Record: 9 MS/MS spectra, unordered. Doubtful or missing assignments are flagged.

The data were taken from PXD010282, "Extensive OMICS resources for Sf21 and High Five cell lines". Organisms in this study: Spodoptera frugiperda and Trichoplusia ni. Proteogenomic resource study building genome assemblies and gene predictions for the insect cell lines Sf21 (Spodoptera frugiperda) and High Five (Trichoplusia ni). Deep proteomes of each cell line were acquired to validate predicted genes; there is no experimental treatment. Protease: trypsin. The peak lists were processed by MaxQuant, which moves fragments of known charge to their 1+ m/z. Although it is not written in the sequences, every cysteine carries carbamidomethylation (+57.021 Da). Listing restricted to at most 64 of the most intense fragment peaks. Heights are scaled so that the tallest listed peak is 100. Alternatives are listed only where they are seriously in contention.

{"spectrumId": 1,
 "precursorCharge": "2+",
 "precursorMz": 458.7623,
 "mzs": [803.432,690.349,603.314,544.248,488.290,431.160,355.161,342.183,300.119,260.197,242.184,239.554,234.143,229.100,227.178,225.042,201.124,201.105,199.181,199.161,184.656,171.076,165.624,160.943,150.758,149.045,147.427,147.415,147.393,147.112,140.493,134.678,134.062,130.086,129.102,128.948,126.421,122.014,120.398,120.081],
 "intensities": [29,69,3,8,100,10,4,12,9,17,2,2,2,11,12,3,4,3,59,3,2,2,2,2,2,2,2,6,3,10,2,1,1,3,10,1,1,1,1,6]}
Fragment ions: y1 (147.112) | y2 (260.197) | y4 (488.290) | y5 (603.314) | y6 (690.349) | y7 (803.432) | b2 (227.178) | y1-H2O (129.102) | y1-NH3 (130.086) | y2-H2O (242.184) | a2 (199.181) | internal PM-CO (201.105) | internal LS (201.124) | internal PM (229.100) | internal SDP (300.119) | internal PML (342.183) | internal SDPM (431.160)
Candidate peptides:
* LLSDPMLK, probability 0.95
Formula: C41H73N9O12S
Calculated mass: 915.5099 Da
Protein: Phosphatidylinositol 3-kinase catalytic subunit type 3 (LOC113493781, A0A7E5VH08)
Species: Trichoplusia ni

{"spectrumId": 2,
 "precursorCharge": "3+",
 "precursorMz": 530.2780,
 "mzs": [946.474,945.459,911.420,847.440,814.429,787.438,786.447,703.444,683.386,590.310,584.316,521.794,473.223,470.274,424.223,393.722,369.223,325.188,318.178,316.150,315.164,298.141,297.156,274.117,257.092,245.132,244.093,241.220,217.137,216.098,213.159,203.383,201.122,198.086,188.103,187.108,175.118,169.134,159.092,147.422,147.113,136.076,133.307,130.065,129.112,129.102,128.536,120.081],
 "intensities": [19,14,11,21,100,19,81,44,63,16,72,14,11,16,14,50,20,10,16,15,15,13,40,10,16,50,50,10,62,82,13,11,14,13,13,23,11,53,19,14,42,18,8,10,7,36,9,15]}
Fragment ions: no ion series assigned
Candidate peptides: no reliable match

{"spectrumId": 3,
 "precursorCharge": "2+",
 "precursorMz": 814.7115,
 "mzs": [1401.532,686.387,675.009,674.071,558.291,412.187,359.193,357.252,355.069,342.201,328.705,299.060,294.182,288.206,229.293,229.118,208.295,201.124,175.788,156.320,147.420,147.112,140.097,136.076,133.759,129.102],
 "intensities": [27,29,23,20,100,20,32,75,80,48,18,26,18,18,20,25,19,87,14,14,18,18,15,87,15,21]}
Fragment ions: no ion series assigned
Candidate peptides: unassigned

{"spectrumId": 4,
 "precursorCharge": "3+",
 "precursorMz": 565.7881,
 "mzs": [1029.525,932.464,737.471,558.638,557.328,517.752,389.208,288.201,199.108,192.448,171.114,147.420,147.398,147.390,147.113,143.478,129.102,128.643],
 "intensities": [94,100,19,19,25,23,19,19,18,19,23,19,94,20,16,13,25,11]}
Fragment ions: no ion series assigned
Candidate peptides: unassigned

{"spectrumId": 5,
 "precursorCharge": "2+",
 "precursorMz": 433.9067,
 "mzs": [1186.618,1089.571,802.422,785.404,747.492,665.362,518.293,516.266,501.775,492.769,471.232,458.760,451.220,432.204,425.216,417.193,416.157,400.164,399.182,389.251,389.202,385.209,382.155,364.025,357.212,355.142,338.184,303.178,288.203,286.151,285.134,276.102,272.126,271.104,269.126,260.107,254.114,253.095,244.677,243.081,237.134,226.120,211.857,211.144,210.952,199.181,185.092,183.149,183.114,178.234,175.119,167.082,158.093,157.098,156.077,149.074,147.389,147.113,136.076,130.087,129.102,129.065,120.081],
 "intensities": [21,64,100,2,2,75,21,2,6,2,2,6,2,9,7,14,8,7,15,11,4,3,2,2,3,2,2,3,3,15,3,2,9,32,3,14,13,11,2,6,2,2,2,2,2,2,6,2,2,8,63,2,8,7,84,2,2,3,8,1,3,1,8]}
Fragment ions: no ion series assigned
Candidate peptides: no reliable match

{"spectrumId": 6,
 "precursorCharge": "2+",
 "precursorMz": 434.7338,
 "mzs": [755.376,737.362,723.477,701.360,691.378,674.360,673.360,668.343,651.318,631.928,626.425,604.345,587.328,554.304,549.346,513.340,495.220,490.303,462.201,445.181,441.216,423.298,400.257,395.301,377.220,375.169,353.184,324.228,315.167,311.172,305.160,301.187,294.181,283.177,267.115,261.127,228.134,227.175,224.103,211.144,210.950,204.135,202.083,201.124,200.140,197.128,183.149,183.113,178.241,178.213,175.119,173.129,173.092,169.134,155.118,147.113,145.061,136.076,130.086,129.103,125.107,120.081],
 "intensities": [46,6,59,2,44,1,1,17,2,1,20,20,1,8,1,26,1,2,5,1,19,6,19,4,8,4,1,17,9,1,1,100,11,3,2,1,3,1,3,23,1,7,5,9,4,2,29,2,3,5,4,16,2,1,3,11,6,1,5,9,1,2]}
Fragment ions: y1 (147.113) | y2 (294.181) | y3 (441.216) | y4 (554.304) | y5 (668.343) | y6 (755.376) | b2 (201.124) | b3 (315.167) | y1-H2O (129.103) | y1-NH3 (130.086) | y3-CH4SO (377.220) | y4-CH4SO (490.303) | y5-CH4SO (604.345) | y5-NH3 (651.318) | y6-CH4SO (691.378) | y6-H2O (737.362) | b2-H2O (183.113) | a2 (173.129) | internal NIM(ox) (375.169) | internal SNIM(ox) (462.201) | F immonium (120.081)
Candidate peptides:
* LSNIM(ox)FK, probability 0.98
Formula: C39H65N9O11S
Calculated mass: 867.4524 Da

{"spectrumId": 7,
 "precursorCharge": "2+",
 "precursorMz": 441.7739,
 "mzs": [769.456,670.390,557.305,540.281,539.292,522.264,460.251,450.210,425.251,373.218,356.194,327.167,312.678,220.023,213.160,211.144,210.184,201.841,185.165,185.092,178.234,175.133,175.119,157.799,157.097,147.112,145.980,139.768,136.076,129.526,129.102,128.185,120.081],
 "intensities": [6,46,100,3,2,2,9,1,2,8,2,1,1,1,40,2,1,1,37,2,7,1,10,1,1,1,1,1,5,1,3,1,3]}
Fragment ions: y1 (175.119) | y3 (373.218) | y4 (460.251) | y5 (557.305) | y6 (670.390) | y7 (769.456) | b2 (213.160) | y3-NH3 (356.194) | y5-H2O (539.292) | y5-NH3 (540.281) | a2 (185.165) | internal PS-CO (157.097) | internal PS (185.092) | internal LP (211.144)
Candidate peptides:
* IVLPSPTR, probability 0.98
Formula: C40H71N11O11
Calculated mass: 881.5335 Da

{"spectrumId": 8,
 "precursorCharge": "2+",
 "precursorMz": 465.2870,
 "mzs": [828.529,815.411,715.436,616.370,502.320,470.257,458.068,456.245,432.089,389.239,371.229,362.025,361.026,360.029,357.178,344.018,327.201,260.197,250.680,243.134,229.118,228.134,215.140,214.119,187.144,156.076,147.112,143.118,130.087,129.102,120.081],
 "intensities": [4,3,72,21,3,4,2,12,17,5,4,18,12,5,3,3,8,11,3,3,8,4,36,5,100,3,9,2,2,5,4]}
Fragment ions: y1 (147.112) | y2 (260.197) | y3 (389.239) | y5 (616.370) | y6 (715.436) | y7 (828.529) | b2 (215.140) | y1-H2O (129.102) | y1-NH3 (130.087) | y3-H2O (371.229) | a2 (187.144) | internal LN (228.134) | internal EL (243.134) | internal VLN (327.201) | internal LNE (357.178) | internal VLNE (456.245)
Candidate peptides:
* TLVLNELK, probability 0.95
Formula: C42H76N10O13
Calculated mass: 928.5593 Da
Protein: Luciferin 4-monooxygenase-like (LOC113494017, A0A7E5VIB8)
Species: Trichoplusia ni

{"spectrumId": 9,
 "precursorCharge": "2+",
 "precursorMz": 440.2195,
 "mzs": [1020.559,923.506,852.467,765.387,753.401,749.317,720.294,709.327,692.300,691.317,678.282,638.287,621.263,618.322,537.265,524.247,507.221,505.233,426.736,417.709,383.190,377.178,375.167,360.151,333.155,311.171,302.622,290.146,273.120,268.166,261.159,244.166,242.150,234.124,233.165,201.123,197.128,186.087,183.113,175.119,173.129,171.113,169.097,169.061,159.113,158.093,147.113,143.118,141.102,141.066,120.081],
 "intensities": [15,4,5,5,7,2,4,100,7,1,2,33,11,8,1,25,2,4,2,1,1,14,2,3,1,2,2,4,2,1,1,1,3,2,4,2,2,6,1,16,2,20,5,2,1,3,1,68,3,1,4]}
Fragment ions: y1 (175.119) | y2 (290.146) | y3 (377.178) | y4 (524.247) | y5 (638.287) | y6 (709.327) | b2 (171.113) | b3 (242.150) | y1-NH3 (158.093) | y2-NH3 (273.120) | y3-NH3 (360.151) | y4-NH3 (507.221) | y5-NH3 (621.263) | y6-H2O (691.317) | y6-NH3 (692.300) | a2 (143.118) | internal AN (186.087) | internal ANF (333.155) | F immonium (120.081)
Candidate peptides:
* GIANFSDR, probability 0.95
Formula: C37H58N12O13
Calculated mass: 878.4246 Da